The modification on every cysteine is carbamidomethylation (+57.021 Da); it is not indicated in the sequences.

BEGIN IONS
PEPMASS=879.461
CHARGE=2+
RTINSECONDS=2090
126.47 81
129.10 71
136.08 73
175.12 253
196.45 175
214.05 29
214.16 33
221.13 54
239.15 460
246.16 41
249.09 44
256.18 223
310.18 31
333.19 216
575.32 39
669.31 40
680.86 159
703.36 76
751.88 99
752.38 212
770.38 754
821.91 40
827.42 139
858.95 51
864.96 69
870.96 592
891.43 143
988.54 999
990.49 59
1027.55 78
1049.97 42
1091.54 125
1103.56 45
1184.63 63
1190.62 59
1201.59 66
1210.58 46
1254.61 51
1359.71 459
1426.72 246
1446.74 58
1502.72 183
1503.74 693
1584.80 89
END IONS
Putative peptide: VRPSSQDGLSGVIESAR
Estimated confidence: 0.99
Intensity explained: 49%
Bonds covered: 7 of 16
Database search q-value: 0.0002
Protein match: XRCC4 coiled-coil domain-containing protein (SMACR_02334, A0A8S8ZXB1)
Position in protein: 221-237
Assigned peaks: 175.12: y1 | 246.16: y2 | 333.19: y3 | 575.32: y5 | 988.54: y10 | 1103.56: y11 | 751.88: y15++ | 256.18: b2 | 770.38: b7 | 239.15: b2-NH3 | 870.96: prec-NH3++

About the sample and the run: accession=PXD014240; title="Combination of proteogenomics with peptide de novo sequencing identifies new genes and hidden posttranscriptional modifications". Sample species: Sordaria macrospora. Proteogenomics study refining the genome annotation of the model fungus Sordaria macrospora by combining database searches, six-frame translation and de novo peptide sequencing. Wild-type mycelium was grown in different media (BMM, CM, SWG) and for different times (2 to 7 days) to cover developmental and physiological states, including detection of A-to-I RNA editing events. The sample: strain: R19027 (wild type); genotype: wild type; genome: PRJNA391581; material: mycelium; time: 7 days; medium: BMM liquid medium; method: trypsin digestion, pH 8. Proteolytic enzyme: trypsin.